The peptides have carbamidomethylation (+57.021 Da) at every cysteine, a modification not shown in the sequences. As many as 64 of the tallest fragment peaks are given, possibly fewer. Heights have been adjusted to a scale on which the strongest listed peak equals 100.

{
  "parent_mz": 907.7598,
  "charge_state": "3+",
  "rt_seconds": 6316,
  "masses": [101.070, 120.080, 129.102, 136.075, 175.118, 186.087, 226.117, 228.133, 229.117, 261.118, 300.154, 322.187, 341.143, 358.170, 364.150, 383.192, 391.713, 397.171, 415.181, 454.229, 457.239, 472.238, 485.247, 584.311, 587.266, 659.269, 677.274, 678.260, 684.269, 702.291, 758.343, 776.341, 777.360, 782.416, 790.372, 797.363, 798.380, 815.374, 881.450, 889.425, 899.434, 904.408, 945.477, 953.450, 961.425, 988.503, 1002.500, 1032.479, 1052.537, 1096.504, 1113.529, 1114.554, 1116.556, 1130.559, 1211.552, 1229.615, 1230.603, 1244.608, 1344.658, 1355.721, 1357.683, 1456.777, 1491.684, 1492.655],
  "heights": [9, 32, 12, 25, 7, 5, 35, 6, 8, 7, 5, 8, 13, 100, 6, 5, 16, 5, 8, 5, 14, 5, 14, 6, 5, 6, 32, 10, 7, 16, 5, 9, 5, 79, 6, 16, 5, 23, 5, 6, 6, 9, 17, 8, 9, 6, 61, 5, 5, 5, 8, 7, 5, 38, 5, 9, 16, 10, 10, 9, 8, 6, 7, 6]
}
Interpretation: LDATAN(deam)DIPSETFDVQGYPTVYFR isolated at M+1
How sure: 0.90
PTMs: deamidation on N6
Formula: C123H178N28O42
Explained intensity: 57%
Cleavages seen: 16 of 23
Order not fixed by the main ion series: L1-D2, T4-A5, P9-F13, P19-T20
Peak identities:
  101.070 Imm-Q
  120.080 Imm-F
  136.075 Imm-Y
  175.118 y1
  186.087 internal-QG
  228.133 internal-VQ
  229.117 b2
  300.154 b3
  322.187 y2
  364.150 internal-TFD
  383.192 b4-H2O
  391.713 y6++
  415.181 internal-AN(deam)DI
  454.229 b5-H2O
  472.238 b5
  485.247 y3
  584.311 y4
  587.266 b6
  677.274 internal-PSETFD
  702.291 b7
  782.416 y6
  797.363 b8-H2O
  815.374 b8
  945.477 y7
  953.450 y16++
  1002.500 y8
  1113.529 y9-NH3
  1130.559 y9
  1229.615 y10
  1344.658 y11

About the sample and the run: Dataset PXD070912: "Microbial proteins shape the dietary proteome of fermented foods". Sample details: material: tempeh; extract: SDS lysate, S-Trap tryptic peptides. The enzyme used for digestion was trypsin. The spectra come from Orbitrap Exploris 480, and fragmentation was by HCD.